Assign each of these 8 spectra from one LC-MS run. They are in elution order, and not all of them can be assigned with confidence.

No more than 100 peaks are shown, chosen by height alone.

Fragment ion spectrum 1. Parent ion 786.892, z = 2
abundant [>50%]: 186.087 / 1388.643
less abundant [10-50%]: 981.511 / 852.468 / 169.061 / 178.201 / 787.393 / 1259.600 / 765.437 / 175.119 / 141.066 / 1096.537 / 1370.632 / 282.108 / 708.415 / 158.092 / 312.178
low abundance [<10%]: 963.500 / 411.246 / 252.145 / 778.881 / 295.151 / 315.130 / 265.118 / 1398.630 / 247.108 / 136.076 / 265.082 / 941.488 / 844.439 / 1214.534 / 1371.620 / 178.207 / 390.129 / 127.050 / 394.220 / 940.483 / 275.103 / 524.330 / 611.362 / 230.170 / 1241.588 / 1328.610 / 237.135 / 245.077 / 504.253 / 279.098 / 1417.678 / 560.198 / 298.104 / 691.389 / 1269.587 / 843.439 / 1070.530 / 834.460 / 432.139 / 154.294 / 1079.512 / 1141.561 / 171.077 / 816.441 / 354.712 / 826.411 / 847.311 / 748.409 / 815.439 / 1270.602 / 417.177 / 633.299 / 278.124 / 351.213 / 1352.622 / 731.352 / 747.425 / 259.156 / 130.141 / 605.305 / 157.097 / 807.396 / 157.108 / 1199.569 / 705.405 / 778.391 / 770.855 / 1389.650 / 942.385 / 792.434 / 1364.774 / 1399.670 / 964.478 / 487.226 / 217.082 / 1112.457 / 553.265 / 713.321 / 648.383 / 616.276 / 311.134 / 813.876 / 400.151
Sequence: RFEAEPLPENTNR - 65%
Explained peaks: 130.141 reporter | 157.108 y1-H2O | 158.092 y1-NH3 | 175.119 y1 | 487.226 b4-NH3 | 504.253 b4 | 605.305 a5 | 616.276 b5-NH3 | 633.299 b5 | 713.321 b6-NH3 | 778.391 precursor-NH3(2+) | 815.439 a7 | 816.441 a7 iso1 | 826.411 b7-NH3 | 843.439 b7 | 940.483 b8 | 1269.587 y11 | 1399.670 y12-NH3

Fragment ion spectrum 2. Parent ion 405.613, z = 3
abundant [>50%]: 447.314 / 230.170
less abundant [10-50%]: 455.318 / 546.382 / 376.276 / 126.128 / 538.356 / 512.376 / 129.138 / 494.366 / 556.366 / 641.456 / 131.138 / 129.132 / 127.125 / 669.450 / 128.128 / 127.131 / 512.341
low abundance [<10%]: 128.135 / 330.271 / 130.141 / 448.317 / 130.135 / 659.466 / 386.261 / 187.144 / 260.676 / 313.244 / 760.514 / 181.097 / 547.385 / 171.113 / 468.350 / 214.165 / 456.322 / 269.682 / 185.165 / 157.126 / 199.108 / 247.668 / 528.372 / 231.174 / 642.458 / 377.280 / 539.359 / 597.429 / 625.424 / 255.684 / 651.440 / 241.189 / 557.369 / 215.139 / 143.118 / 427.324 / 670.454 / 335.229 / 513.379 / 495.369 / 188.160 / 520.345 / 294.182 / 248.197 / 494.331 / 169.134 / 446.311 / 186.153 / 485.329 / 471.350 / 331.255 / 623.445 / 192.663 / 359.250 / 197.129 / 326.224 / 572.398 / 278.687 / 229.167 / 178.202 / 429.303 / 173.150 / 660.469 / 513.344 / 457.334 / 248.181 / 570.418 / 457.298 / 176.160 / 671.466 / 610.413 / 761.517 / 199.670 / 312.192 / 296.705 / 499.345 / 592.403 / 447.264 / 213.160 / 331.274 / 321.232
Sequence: K(tmt)PTLVAK(tmt) - 80%
Explained peaks: 126.128 reporter | 127.125 reporter | 127.131 reporter | 128.128 reporter | 128.135 reporter | 129.132 reporter | 129.138 reporter | 130.135 reporter | 130.141 reporter | 131.138 reporter | 143.118 internal-VA-CO | 171.113 internal-VA | 181.097 internal-PT-H2O | 185.165 internal-LV-CO | 187.144 internal-TL-CO | 197.129 internal-TL-H2O | 199.108 internal-PT | 213.160 internal-LV | 215.139 internal-TL | 230.170 cleaved tag | 231.174 cleaved tag iso1 | 269.682 b3-H2O(2+) | 278.687 b3(2+) | 294.182 internal-PTL-H2O | 312.192 internal-PTL | 326.224 b4-H2O(2+) | 330.271 a1 | 331.274 a1 iso1 | 335.229 b4(2+) | 359.250 y1-NH3 | 376.276 y1 | 377.280 y1 iso1 | 427.324 a2 | 429.303 y2-H2O | 447.314 y2 | 448.317 y2 iso1 | 455.318 b2 | 456.322 b2 iso1 | 528.372 a3 | 538.356 b3-H2O | 539.359 b3-H2O iso1 | 546.382 y3 | 547.385 y3 iso1 | 556.366 b3 | 557.369 b3 iso1 | 641.456 y4-H2O | 642.458 y4-H2O iso1 | 651.440 b4-H2O | 659.466 y4 | 660.469 y4 iso1 | 669.450 b4 | 670.454 b4 iso1 | 760.514 y5 | 761.517 y5 iso1

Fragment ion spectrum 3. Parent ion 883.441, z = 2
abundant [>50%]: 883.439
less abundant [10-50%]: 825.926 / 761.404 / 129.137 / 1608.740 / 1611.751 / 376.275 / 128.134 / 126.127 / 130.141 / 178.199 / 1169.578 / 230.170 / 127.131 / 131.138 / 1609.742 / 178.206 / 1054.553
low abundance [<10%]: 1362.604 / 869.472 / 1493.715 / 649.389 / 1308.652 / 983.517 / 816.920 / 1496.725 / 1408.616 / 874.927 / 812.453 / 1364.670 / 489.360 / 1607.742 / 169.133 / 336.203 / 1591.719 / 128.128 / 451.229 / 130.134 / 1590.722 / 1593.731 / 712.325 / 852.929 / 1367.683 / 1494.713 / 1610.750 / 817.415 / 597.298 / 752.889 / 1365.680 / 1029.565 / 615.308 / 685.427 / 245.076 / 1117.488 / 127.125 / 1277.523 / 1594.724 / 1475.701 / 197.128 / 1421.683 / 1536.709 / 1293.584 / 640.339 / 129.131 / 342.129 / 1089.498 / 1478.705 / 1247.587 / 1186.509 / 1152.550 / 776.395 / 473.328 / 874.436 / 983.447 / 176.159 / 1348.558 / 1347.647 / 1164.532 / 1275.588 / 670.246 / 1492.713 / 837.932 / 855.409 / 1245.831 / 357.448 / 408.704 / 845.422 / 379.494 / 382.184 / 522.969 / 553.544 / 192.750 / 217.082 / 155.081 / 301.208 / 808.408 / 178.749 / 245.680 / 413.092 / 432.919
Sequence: DEPVRDANGYC(cam)IK(tmt) - 99%
PTMs: carbamidomethylation on C11 and a TMT 6/10/11-plex tag on K13
Cleavages seen: 11 of 12
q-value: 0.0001
Source protein: Long-chain fatty acid transport protein 2 (Slc27a2, O35488)
Organism: Mus musculus
Residues the ladder does not order: V4-R5
Explained peaks: 126.127 reporter | 127.125 reporter | 127.131 reporter | 128.128 reporter | 128.134 reporter | 129.131 reporter | 129.137 reporter | 130.134 reporter | 130.141 reporter | 131.138 reporter | 169.133 internal-PV-CO | 197.128 internal-PV | 217.082 a2 | 230.170 cleaved tag | 245.076 b2 | 342.129 b3 | 376.275 y1 | 489.360 y2 | 597.298 b5 | 649.389 y3 | 712.325 b6 | 752.889 y11-NH3(2+) | 761.404 y11(2+) | 812.453 y4 | 816.920 y12-H2O(2+) | 817.415 y12-H2O(2+) iso1 | 825.926 y12(2+) | 869.472 y5 | 874.436 precursor-H2O(2+) | 874.927 precursor-NH3(2+) | 883.439 precursor(2+) | 983.517 y6 | 1054.553 y7 | 1089.498 a10 | 1117.488 b10 | 1152.550 y8-NH3 | 1169.578 y8 | 1277.523 b11 | 1308.652 y9-NH3

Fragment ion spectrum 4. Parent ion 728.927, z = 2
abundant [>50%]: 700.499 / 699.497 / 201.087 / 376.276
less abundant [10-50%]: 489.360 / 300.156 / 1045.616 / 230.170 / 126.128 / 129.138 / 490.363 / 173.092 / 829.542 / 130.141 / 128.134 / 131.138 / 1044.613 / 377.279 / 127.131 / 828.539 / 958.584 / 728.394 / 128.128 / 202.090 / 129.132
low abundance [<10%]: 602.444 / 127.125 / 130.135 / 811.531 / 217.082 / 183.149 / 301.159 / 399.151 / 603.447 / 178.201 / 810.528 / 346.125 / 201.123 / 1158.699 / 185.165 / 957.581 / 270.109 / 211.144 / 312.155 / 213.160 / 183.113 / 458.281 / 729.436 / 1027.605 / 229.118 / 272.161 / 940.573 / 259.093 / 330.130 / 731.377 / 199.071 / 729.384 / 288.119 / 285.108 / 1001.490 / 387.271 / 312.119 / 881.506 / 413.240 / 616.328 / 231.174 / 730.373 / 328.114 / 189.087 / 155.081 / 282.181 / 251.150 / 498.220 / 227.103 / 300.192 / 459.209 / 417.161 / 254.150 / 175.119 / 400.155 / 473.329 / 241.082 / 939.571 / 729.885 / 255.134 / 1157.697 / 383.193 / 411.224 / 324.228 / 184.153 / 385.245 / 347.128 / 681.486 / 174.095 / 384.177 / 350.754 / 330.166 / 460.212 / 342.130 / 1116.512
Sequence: AEVLSEEPILK(tmt) - 99%
PTMs: a TMT 6/10/11-plex tag on K11
Cleavages seen: 9 of 10
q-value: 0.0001
Source protein: eIF5-mimic protein 2 (Bzw1, Q9CQC6)
Organism: Mus musculus
Residues the ladder does not order: A1-E2
Explained peaks: 126.128 reporter | 127.125 reporter | 127.131 reporter | 128.128 reporter | 128.134 reporter | 129.132 reporter | 129.138 reporter | 130.135 reporter | 130.141 reporter | 131.138 reporter | 173.092 a2 | 174.095 a2 iso1 | 183.113 internal-LS-H2O | 183.149 internal-PI-CO | 184.153 internal-PI-CO iso1 | 185.165 internal-VL-CO | 189.087 internal-SE-CO | 199.071 internal-SE-H2O | 201.087 b2 | 201.123 internal-LS | 202.090 b2 iso1 | 211.144 internal-PI | 213.160 internal-VL | 217.082 internal-SE | 227.103 internal-EP | 229.118 internal-EV | 230.170 cleaved tag | 231.174 cleaved tag iso1 | 241.082 internal-EE-H2O | 259.093 internal-EE | 272.161 a3 | 282.181 internal-VLS-H2O | 300.156 b3 | 300.192 internal-VLS | 301.159 b3 iso1 | 312.155 internal-LSE-H2O | 324.228 internal-PIL | 328.114 internal-SEE-H2O | 330.166 internal-LSE | 346.125 internal-SEE | 347.128 internal-SEE iso1 | 376.276 y1 | 377.279 y1 iso1 | 385.245 a4 | 413.240 b4 | 459.209 internal-LSEE | 489.360 y2 | 490.363 y2 iso1 | 602.444 y3 | 603.447 y3 iso1 | 681.486 y4-H2O | 699.497 y4 | 810.528 y5-H2O | 828.539 y5 | 939.571 y6-H2O | 957.581 y6 | 1044.613 y7 | 1157.697 y8

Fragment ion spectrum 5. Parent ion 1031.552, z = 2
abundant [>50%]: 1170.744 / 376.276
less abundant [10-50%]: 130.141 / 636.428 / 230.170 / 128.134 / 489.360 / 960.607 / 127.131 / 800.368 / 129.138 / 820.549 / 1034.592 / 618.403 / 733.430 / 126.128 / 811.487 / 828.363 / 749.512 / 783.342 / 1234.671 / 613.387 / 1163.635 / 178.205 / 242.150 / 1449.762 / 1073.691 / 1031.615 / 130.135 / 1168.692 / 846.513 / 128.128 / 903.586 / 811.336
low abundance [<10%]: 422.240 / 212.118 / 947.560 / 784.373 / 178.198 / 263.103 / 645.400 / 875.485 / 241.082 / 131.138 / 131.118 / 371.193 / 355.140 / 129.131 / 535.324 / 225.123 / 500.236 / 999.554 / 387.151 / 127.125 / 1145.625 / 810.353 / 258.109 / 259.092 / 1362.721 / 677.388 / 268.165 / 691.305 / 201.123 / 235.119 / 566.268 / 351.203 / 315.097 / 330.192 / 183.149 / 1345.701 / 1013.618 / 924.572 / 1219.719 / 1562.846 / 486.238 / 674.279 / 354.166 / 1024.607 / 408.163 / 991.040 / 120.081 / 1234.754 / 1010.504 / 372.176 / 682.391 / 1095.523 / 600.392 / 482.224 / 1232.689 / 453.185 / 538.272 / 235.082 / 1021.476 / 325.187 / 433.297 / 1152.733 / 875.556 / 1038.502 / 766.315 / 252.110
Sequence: FDLSNNHPLGM(ox)AIFLK(tmt) - 99%
PTMs: oxidation on M11 and a TMT 6/10/11-plex tag on K16
Cleavages seen: 10 of 15
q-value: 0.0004
Source protein: Fatty acid synthase (Fasn, P19096)
Organism: Mus musculus
Residues the ladder does not order: F1-D2, L3-N6, P8-L9
Explained peaks: 120.081 immonium F | 126.128 reporter | 127.125 reporter | 127.131 reporter | 128.128 reporter | 128.134 reporter | 129.131 reporter | 129.138 reporter | 130.135 reporter | 130.141 reporter | 131.138 reporter | 230.170 cleaved tag | 263.103 b2 | 268.165 internal-PLG | 376.276 y1 | 453.185 internal-SNNH | 486.238 internal-PLGM(ox)A | 489.360 y2 | 636.428 y3 | 674.279 b6-NH3 | 691.305 b6 | 749.512 y4 | 800.368 a7 | 810.353 b7-H2O | 811.336 b7-NH3 | 820.549 y5 | 828.363 b7 | 903.586 y6-CH4SO | 960.607 y7-CH4SO | 999.554 precursor-CH4SO(2+) | 1010.504 a9 | 1021.476 b9-NH3 | 1024.607 y7 | 1038.502 b9 | 1073.691 y8-CH4SO | 1095.523 b10 | 1170.744 y9-CH4SO | 1234.754 y9

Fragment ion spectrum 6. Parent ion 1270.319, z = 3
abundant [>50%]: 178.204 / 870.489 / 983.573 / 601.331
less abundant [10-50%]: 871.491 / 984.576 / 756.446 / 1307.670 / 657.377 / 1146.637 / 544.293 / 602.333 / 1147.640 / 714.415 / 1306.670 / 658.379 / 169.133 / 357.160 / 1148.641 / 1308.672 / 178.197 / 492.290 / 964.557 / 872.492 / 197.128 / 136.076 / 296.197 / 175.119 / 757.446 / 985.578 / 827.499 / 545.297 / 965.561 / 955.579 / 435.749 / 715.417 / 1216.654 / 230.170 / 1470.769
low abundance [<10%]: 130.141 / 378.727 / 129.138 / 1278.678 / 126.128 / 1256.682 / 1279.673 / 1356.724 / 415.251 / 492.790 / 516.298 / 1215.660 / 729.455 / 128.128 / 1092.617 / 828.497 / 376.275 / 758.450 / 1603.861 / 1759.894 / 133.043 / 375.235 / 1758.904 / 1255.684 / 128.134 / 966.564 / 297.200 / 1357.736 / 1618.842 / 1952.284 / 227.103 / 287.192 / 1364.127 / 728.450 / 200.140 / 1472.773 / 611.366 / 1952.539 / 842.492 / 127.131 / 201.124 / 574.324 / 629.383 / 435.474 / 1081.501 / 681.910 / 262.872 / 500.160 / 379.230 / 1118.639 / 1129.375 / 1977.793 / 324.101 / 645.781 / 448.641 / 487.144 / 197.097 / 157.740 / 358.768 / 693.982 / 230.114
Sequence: (tmt)-GQELVNIYC(cam)PVVISNAGM(ox)FNTYQHLLPETVR as its M+1 isotope - 95%
PTMs: a TMT 6/10/11-plex tag on the N-terminus, carbamidomethylation on C9 and oxidation on M18
Cleavages seen: 19 of 30
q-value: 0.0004
Source protein: All-trans-retinol 13,14-reductase (Retsat, Q64FW2)
Organism: Mus musculus
Residues the ladder does not order: P10-F19, P27-E28, T29-V30
Explained peaks: 126.128 reporter | 127.131 reporter | 128.128 reporter | 128.134 reporter | 129.138 reporter | 130.141 reporter | 133.043 immonium C(cam) | 136.076 immonium Y | 169.133 internal-PV-CO | 175.119 y1 | 197.128 internal-PV | 201.124 internal-IS | 227.103 internal-PE | 230.170 cleaved tag | 287.192 b1 | 296.197 internal-PVV | 297.200 internal-PVV iso1 | 324.101 internal-YC(cam) | 357.160 internal-C(cam)PV | 375.235 y3 | 415.251 b2 | 492.290 internal-QHLL | 516.298 a3 | 544.293 b3 | 545.297 b3 iso1 | 601.331 y5 | 602.333 y5 iso1 | 629.383 a4 | 657.377 b4 | 658.379 b4 iso1 | 714.415 y6 | 715.417 y6 iso1 | 728.450 a5 | 729.455 a5 iso1 | 756.446 b5 | 757.446 b5 iso1 | 758.450 b5 iso2 | 827.499 y7 | 828.497 y7 iso1 | 842.492 a6 | 870.489 b6 | 871.491 b6 iso1 | 872.492 b6 iso2 | 955.579 a7 | 964.557 y8 | 965.561 y8 iso1 | 966.564 y8 iso2 | 983.573 b7 | 984.576 b7 iso1 | 985.578 b7 iso2 | 1092.617 y9 | 1118.639 a8 | 1146.637 b8 | 1147.640 b8 iso1 | 1148.641 b8 iso2 | 1255.684 y10 | 1256.682 y10 iso1 | 1278.678 a9 | 1279.673 a9 iso1 | 1306.670 b9 | 1307.670 b9 iso1 | 1308.672 b9 iso2 | 1356.724 y11 | 1357.736 y11 iso1 | 1470.769 y12

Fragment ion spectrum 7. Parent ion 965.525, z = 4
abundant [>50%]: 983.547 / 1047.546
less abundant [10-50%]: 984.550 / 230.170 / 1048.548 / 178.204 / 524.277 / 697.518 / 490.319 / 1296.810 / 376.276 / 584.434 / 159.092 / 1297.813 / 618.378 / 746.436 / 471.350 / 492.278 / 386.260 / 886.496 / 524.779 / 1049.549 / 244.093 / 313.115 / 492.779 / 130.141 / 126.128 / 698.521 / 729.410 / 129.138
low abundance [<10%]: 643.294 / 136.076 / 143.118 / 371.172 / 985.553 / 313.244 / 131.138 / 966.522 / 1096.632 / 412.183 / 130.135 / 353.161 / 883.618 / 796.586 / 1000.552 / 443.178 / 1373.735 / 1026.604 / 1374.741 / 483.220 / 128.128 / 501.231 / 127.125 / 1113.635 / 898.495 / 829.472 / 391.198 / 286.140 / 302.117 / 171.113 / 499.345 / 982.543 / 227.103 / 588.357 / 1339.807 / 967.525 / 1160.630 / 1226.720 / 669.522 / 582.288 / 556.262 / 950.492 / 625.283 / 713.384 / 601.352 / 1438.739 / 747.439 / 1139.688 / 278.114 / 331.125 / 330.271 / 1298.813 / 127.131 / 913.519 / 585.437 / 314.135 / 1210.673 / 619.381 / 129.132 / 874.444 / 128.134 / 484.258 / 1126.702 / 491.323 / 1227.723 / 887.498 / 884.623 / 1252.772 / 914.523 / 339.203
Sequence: AVDQSVLLLK(tmt)PESELSPSWIYNLPGM(ox)QQNK(tmt) - 95%
PTMs: a TMT 6/10/11-plex tag on K10, oxidation on M26 and a TMT 6/10/11-plex tag on K30
Cleavages seen: 12 of 29
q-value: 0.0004
Source protein: Murinoglobulin-1 (Mug1, P28665)
Organism: Mus musculus
Residues the ladder does not order: A1-V2, Q4-S5, V6-L7, L8-K10, P11-N22, G25-M26
Explained peaks: 126.128 reporter | 127.125 reporter | 127.131 reporter | 128.128 reporter | 128.134 reporter | 129.132 reporter | 129.138 reporter | 130.135 reporter | 130.141 reporter | 131.138 reporter | 136.076 immonium Y | 143.118 a2 | 159.092 immonium W | 171.113 b2 | 230.170 cleaved tag | 286.140 b3 | 302.117 internal-PGM(ox) | 313.115 internal-DQS-H2O | 314.135 internal-PES | 331.125 internal-DQS | 353.161 internal-PSW-H2O | 371.172 internal-PSW | 376.276 y1 | 391.198 internal-IYN | 443.178 internal-PESE | 483.220 b5-H2O | 484.258 internal-PSWI | 490.319 y2 | 491.323 y2 iso1 | 492.278 y7-CH4SO(2+) | 492.779 y7-CH4SO(2+) iso1 | 501.231 b5 | 524.277 y7(2+) | 524.779 y7(2+) iso1 | 556.262 internal-PESEL | 582.288 b6-H2O | 584.434 internal-LLK(tmt) | 585.437 internal-LLK(tmt) iso1 | 601.352 y3-NH3 | 618.378 y3 | 619.381 y3 iso1 | 643.294 internal-PESELS | 697.518 internal-LLLK(tmt) | 698.521 internal-LLLK(tmt) iso1 | 713.384 b7 | 729.410 y4-NH3 | 746.436 y4 | 747.439 y4 iso1 | 829.472 y5-CH4SO | 886.496 y6-CH4SO | 887.498 y6-CH4SO iso1 | 950.492 y6 | 983.547 y7-CH4SO | 984.550 y7-CH4SO iso1 | 985.553 y7-CH4SO iso2 | 1047.546 y7 | 1048.548 y7 iso1 | 1049.549 y7 iso2 | 1096.632 y8-CH4SO | 1160.630 y8 | 1210.673 y9-CH4SO | 1296.810 b10 | 1297.813 b10 iso1 | 1298.813 b10 iso2 | 1373.735 y10-CH4SO | 1374.741 y10-CH4SO iso1

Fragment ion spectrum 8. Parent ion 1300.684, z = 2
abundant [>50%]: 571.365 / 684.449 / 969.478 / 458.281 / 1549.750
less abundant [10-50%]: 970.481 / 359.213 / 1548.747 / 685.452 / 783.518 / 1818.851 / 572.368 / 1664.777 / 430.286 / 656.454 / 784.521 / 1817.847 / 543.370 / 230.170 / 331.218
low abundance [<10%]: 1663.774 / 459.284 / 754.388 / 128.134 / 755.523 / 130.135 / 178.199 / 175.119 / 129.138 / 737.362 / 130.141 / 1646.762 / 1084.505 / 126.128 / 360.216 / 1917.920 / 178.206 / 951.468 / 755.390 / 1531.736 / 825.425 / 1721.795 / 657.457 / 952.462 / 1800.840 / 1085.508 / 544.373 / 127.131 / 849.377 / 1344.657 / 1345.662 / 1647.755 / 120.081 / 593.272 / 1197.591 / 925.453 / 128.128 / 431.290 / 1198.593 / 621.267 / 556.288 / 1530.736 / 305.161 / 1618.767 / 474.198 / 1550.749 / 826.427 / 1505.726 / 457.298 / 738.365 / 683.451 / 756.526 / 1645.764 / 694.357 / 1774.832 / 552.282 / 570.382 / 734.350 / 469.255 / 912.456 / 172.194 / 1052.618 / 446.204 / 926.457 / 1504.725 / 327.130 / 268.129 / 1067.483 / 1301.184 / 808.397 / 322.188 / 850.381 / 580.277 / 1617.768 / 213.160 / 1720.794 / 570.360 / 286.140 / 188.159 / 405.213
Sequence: (tmt)-EVLLVPGN(deam)GFFIDGSAPTSFFR - 99%
PTMs: a TMT 6/10/11-plex tag on the N-terminus and deamidation on N8
Cleavages seen: 19 of 21
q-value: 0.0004
Source protein: Kynurenine/alpha-aminoadipate aminotransferase, mitochondrial (Aadat, Q9WVM8)
Organism: Mus musculus
Residues the ladder does not order: G9-F10, P17-T18
Explained peaks: 120.081 immonium F | 126.128 reporter | 127.131 reporter | 128.128 reporter | 128.134 reporter | 129.138 reporter | 130.135 reporter | 130.141 reporter | 175.119 y1 | 213.160 internal-VL | 230.170 cleaved tag | 286.140 internal-IDG | 305.161 y2-NH3 | 322.188 y2 | 327.130 internal-PGN(deam)G | 331.218 a1 | 359.213 b1 | 360.216 b1 iso1 | 430.286 a2 | 431.290 a2 iso1 | 458.281 b2 | 459.284 b2 iso1 | 469.255 y3 | 474.198 internal-PGN(deam)GF | 543.370 a3 | 544.373 a3 iso1 | 556.288 y4 | 571.365 b3 | 572.368 b3 iso1 | 580.277 internal-PTSFF | 621.267 internal-PGN(deam)GFF | 656.454 a4 | 657.457 a4 iso1 | 684.449 b4 | 685.452 b4 iso1 | 737.362 y6-NH3 | 738.365 y6-NH3 iso1 | 754.388 y6 | 755.390 y6 iso1 | 755.523 a5 | 756.526 a5 iso1 | 783.518 b5 | 784.521 b5 iso1 | 808.397 y7-NH3 | 825.425 y7 | 826.427 y7 iso1 | 912.456 y8 | 951.468 y9-H2O | 969.478 y9 | 970.481 y9 iso1 | 1052.618 b8 | 1067.483 y10-NH3 | 1084.505 y10 | 1085.508 y10 iso1 | 1197.591 y11 | 1198.593 y11 iso1 | 1344.657 y12 | 1345.662 y12 iso1 | 1530.736 y14-H2O | 1531.736 y14-H2O iso1 | 1548.747 y14 | 1549.750 y14 iso1 | 1550.749 y14 iso2 | 1645.764 y15-H2O | 1646.762 y15-NH3 | 1647.755 y15-NH3 iso1 | 1663.774 y15 | 1664.777 y15 iso1 | 1720.794 y16 | 1817.847 y17

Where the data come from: organism=Mus musculus. Conditions of this sample: run type: fraction series; material: liver; genotype: Hlcs floxed; time: 24 h fasted; tmt mix: eGFP-injected control and iCre-injected Hlcs liver knockout; fraction: 9. The sample was digested using trypsin. Acquisition details: instrument Orbitrap Fusion Lumos, fragmentation HCD.